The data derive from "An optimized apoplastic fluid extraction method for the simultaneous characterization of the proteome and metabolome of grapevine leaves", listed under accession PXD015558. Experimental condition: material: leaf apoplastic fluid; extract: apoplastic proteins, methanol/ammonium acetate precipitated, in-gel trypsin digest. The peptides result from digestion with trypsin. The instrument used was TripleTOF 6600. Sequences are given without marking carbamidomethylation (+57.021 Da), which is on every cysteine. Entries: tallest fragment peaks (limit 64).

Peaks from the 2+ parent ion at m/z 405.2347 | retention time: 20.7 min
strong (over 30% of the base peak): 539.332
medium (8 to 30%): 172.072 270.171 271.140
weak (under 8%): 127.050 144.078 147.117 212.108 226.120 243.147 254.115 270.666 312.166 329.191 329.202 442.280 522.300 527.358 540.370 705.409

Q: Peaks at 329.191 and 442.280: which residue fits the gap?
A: The two peaks differ by 113.089; this matches leucine or isoleucine (L/I), residue mass 113.084.

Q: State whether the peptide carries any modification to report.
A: No, there is none to report.

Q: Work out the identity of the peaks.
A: 329.191 y3; 442.280 y4; 539.332 y5; 270.171 y5^2+; 172.072 b2; 271.140 b3; 312.166 y3-NH3; 522.300 y5-NH3; 254.115 b3-NH3; 144.078 a2; 243.147 a3

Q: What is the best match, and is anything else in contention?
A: NGVPIGPR
Probability: 0.98

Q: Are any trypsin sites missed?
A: No.

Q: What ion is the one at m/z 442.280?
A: The ion observed at m/z 442.280 is y4. It represents the last 4 residues (IGPR), charge 1+.

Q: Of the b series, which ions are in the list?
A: b2 and b3.

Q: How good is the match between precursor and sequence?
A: Against the calculated m/z of 405.2350, the error is -0.9 ppm.